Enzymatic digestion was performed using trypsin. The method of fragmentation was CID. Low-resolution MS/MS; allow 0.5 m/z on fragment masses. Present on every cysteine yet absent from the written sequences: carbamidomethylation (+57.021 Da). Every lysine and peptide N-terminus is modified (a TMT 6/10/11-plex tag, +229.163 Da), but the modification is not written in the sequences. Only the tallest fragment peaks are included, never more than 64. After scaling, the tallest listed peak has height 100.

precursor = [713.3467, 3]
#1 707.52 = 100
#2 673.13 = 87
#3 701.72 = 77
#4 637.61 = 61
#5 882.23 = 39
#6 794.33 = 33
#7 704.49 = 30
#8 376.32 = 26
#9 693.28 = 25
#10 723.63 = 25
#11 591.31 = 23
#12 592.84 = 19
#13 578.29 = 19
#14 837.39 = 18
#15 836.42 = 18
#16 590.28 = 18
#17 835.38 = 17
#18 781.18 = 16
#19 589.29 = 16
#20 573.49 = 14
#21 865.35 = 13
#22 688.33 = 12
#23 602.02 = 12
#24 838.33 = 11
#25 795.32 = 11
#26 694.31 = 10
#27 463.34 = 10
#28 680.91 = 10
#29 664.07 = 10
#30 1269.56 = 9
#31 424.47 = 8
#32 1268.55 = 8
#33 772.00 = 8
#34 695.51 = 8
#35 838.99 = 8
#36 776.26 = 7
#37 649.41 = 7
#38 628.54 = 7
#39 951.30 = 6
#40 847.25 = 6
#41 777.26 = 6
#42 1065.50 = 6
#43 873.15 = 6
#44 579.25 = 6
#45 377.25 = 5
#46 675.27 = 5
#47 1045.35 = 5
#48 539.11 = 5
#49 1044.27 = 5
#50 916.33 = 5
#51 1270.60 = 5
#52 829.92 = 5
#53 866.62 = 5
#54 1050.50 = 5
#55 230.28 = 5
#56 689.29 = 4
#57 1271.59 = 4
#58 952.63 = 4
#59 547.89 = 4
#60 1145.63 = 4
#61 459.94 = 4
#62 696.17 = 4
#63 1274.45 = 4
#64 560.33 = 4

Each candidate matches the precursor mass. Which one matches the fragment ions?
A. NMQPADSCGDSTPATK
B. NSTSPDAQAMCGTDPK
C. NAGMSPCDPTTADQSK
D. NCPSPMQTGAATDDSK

Answer: D
Count the b and y ions that match: 2 for A, 2 for B, 5 for C and 11 for D.

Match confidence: almost certain, 99%
Fragment matches:
y1: 376.32
y1 M+1: 377.25
y2: 463.34
y9(2+): 547.89
y3-H2O: 560.33
b8(2+): 573.49
y3: 578.29
y3 M+1: 579.25
b9-H2O(2+): 592.84
b9(2+): 602.02
b10(2+): 637.61
b11(2+): 673.13
y4-H2O: 675.27
b4: 688.33
b4 M+1: 689.29
y4: 693.28
y4 M+1: 694.31
precursor-H2O(3+): 707.52
b12(2+): 723.63
b13-H2O(2+): 772.00
y5-H2O: 776.26
b13(2+): 781.18
y5: 794.33
y5 M+1: 795.32
y6: 865.35
b15(2+): 882.23
b6: 916.33